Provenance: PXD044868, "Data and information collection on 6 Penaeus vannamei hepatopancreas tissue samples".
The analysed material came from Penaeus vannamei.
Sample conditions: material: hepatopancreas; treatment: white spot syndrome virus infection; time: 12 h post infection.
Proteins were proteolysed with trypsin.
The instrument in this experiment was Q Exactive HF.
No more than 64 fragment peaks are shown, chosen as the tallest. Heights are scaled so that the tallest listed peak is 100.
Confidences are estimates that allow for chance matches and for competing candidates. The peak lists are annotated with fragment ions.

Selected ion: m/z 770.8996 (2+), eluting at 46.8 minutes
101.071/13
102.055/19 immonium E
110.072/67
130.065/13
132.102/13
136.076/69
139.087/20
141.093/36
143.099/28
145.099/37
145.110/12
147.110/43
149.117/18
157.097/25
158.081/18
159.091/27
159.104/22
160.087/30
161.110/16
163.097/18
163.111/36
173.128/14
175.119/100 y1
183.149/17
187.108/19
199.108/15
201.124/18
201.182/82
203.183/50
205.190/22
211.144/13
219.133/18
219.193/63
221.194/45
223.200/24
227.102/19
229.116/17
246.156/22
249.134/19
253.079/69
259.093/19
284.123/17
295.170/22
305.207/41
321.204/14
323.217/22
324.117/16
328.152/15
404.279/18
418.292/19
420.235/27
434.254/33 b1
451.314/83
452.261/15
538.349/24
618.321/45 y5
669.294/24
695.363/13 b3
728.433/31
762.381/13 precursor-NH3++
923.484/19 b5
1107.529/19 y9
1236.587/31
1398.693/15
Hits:
  [+304.2054]-ENFLDNLTDR (confidence 45%)